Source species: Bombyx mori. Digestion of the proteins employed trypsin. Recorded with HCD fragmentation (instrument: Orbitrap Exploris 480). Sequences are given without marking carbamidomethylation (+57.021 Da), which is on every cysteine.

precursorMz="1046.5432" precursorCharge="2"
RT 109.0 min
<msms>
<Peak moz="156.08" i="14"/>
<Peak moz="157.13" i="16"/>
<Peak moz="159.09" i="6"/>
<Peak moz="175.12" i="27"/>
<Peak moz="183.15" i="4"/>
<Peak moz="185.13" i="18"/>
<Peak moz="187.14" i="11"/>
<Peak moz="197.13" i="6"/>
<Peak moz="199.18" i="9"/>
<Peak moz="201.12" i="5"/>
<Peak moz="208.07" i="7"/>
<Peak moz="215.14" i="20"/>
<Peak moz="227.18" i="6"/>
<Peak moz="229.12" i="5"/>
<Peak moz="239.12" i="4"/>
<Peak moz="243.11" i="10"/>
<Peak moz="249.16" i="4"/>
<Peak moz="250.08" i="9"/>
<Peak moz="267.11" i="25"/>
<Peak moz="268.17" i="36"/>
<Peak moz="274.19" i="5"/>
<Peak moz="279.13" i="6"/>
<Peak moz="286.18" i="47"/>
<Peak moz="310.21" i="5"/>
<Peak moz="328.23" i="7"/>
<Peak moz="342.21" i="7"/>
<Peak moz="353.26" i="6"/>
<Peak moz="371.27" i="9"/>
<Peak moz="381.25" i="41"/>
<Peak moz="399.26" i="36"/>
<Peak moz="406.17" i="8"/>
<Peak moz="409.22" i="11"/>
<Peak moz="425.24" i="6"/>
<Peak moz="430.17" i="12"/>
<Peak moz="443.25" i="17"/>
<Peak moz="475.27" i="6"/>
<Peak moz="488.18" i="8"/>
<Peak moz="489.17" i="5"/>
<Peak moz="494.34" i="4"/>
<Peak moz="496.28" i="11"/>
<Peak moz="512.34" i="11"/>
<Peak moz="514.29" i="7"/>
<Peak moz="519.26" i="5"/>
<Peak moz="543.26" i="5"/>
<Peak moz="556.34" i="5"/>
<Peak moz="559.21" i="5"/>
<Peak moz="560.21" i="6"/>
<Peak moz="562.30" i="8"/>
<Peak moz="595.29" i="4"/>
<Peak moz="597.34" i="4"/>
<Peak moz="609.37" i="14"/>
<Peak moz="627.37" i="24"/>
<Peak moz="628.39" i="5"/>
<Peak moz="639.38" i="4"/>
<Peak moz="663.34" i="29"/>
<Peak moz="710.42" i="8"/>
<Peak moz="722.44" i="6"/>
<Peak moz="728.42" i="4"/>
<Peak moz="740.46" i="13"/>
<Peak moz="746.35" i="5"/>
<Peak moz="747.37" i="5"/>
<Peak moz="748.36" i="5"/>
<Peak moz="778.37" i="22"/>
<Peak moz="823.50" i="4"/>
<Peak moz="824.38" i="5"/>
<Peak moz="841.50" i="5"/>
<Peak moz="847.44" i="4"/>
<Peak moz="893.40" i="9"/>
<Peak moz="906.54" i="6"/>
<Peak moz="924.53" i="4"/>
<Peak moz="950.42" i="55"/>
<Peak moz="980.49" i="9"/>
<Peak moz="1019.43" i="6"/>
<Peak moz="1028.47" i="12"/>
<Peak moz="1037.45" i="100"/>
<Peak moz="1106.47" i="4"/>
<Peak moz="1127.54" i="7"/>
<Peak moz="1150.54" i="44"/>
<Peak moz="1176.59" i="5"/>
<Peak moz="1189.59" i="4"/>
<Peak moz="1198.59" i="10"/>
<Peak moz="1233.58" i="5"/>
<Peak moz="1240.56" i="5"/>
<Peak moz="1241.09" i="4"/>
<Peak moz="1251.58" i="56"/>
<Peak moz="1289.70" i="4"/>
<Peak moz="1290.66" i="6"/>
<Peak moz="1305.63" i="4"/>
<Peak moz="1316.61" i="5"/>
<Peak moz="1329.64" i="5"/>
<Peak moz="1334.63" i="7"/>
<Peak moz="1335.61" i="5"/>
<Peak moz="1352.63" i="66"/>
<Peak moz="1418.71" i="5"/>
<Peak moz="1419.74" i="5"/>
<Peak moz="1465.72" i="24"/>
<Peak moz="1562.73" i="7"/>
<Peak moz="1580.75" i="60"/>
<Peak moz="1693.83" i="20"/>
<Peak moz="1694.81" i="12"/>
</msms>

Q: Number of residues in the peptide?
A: 20 amino acid residues.

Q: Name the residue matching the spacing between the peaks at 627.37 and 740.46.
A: Taking the difference yields 113.09, in agreement with leucine or isoleucine (L/I), residue mass 113.08.

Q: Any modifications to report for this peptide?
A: No reportable modification.

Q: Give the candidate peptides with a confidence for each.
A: {"AITLIDLTTLSGDDTSSNVR": "near certain"}

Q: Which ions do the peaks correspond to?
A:
175.12,y1
274.19,y2
475.27,y4
562.30,y5
663.34,y6
778.37,y7
893.40,y8
950.42,y9
1037.45,y10
1150.54,y11
1251.58,y12
1352.63,y13
1465.72,y14
1580.75,y15
1693.83,y16
185.13,b2
286.18,b3
399.26,b4
512.34,b5
627.37,b6
740.46,b7
841.50,b8
1233.58,y12-18
1334.63,y13-18
1335.61,y13-17
1562.73,y15-18
268.17,b3-18
381.25,b4-18
494.34,b5-18
609.37,b6-18
722.44,b7-18
823.50,b8-18
924.53,b9-18
157.13,a2
371.27,a4
187.14,int. IT-28
197.13,int. IT-18
199.18,int. LI-28
201.12,int. LS
215.14,int. IT
227.18,int. LI
229.12,int. ID
310.21,int. ITL-18
328.23,int. ITL
342.21,int. LID
443.25,int. TLID

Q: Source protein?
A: deoxyribose-phosphate aldolase (A0A8R2AQK8), residues 49 to 68.

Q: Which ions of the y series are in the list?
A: y1, y2, y4, y5, y6, y7, y8, y9, y10, y11, y12, y13, y14, y15 and y16.

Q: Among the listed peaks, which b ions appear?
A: b2, b3, b4, b5, b6, b7 and b8.

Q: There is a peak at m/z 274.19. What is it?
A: The annotation at m/z 274.19 is y2, which stands for the last 2 residues (VR), charge 1+.